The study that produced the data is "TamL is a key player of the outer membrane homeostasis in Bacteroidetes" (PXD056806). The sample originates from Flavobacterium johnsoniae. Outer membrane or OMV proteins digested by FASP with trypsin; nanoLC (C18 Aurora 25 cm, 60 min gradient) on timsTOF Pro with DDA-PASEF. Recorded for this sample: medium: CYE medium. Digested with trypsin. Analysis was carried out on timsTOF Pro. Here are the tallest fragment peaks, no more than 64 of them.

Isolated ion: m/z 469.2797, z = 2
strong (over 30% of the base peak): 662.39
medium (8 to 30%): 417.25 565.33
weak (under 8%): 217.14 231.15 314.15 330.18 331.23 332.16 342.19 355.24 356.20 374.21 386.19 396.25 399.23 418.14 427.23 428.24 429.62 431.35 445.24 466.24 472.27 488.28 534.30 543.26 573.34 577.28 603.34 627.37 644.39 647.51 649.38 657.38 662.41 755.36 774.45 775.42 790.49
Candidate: FKPFSIAK 0.95
Mods: none | Monoisotopic mass: 936.5433 Da | Error: +1.7 ppm | Cleavages seen: 4 of 7 | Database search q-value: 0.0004 | Residues the ladder does not order: F4-S5, I6-K8
Peak identities:
internal-PFS-H2O	314.15
y3	331.23
internal-PFS	332.16
b3-NH3	356.20
internal-PFSI	445.24
y5	565.33
y6-H2O	644.39
y6	662.39
y7	790.49